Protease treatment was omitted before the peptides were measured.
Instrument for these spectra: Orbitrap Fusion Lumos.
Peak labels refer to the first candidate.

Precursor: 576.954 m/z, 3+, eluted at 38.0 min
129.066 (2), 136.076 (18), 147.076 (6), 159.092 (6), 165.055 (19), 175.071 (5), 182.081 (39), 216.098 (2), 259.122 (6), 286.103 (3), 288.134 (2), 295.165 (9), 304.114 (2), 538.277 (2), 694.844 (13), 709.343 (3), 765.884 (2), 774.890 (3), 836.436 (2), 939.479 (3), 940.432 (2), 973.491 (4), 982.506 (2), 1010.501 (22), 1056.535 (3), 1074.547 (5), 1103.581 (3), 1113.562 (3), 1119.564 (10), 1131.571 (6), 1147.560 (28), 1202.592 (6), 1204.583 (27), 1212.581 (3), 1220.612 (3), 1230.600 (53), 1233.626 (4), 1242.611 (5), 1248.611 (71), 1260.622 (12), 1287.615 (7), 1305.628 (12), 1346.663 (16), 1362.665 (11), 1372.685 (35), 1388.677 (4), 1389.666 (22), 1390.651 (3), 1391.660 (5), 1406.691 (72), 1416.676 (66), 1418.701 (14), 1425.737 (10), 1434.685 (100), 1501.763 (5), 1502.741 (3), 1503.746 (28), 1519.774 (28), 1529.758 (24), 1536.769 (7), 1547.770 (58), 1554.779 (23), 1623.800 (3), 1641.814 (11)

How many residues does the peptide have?
The peptide is 14 residues long.

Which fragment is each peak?
136.08 = imm(Y); 147.08 = a2; 159.09 = imm(W); 175.07 = b2; 182.08 = y1; 286.10 = b3-H2O; 288.13 = TW internal; 295.17 = y2; 304.11 = b3; 538.28 = HTWL internal; 982.51 = a9; 1010.50 = b9; 1119.56 = a10; 1147.56 = b10; 1220.61 = a11; 1230.60 = b11-H2O; 1248.61 = b11; 1406.69 = a12; 1416.68 = b12-H2O; 1425.74 = y11; 1434.69 = b12; 1519.77 = a13; 1529.76 = b13-H2O; 1536.77 = y12-H2O; 1547.77 = b13; 1554.78 = y12; 1623.80 = y13-H2O; 1641.81 = y13

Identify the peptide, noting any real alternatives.
SSELVRNSHHTWLY (confident)